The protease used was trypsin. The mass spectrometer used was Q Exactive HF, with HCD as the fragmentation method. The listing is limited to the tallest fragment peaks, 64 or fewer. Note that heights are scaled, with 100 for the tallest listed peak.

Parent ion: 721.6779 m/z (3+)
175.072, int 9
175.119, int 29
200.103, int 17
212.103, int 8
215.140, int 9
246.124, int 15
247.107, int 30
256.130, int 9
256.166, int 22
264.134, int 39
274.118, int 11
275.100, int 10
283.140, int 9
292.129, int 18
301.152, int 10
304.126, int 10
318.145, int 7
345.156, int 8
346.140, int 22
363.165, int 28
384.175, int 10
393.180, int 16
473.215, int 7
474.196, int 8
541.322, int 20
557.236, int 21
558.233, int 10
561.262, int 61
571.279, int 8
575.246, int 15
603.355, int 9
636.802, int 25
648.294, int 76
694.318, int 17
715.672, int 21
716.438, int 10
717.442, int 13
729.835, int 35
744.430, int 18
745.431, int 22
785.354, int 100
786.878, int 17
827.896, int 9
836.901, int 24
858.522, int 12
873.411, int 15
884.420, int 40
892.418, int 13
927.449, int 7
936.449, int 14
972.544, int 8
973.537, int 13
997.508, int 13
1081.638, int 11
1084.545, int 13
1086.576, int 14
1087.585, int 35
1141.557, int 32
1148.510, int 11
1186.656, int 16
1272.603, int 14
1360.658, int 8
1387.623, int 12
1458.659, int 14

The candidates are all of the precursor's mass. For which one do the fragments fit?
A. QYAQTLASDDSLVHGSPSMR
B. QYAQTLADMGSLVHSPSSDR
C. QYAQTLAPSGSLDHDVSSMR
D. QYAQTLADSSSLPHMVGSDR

B, namely QYAQTLADMGSLVHSPSSDR.

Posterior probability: 0.99
Ions assigned:
175.072,int(SS)
175.119,y1
200.103,int(AQ)
215.140,int(TL)
264.134,a2
274.118,b2-H2O
275.100,b2-NH3
283.140,int(AQT-H2O)
292.129,b2
301.152,int(AQT)
345.156,b3-H2O
346.140,b3-NH3
363.165,b3
384.175,y7-H2O^2+
393.180,y7^2+
473.215,b4-H2O
474.196,b4-NH3
561.262,y5
571.279,y11^2+
575.246,b5-NH3
636.802,y12^2+
648.294,y6
694.318,y13^2+
715.672,parent-H2O^3+
729.835,y14^2+
785.354,y7
827.896,y16-H2O^2+
836.901,y16^2+
873.411,b8-H2O
884.420,y8
892.418,y17-NH3^2+
927.449,y18-H2O^2+
936.449,y18^2+
997.508,y9
1084.545,y10
1141.557,y11
1148.510,b11-H2O
1272.603,y12
1360.658,b13-H2O
1387.623,y13
1458.659,y14